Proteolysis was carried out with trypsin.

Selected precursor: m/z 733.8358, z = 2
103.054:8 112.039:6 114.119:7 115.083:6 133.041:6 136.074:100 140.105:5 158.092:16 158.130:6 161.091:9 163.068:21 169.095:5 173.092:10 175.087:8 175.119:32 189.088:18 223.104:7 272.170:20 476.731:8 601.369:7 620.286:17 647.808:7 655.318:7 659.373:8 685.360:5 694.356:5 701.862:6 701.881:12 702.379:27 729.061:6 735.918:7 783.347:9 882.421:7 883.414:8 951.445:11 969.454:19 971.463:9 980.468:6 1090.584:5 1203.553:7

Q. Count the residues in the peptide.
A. 11 residues long.

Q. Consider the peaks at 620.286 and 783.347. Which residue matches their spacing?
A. The peaks are 163.061 apart, matching tyrosine (Y) with residue mass 163.063.

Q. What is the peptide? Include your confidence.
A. (tmt)-NM(ox)EYVSYATSG [very strong]

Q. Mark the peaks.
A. imm. Y = 136.074, y2 = 163.068, b6 = 969.454, b3 = 620.286, b6-H2O = 951.445, b4 = 783.347, b5 = 882.421, b8 = 1203.553

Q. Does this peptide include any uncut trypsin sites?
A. Zero.

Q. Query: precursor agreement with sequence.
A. Referenced to the computed m/z of 733.8372, the error is -1.9 ppm.

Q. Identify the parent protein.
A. Uncharacterized protein (HaLaN_15599, A0A699ZAP0, Haematococcus lacustris), residues 72 to 82; it is shared, with other genes numbering 1.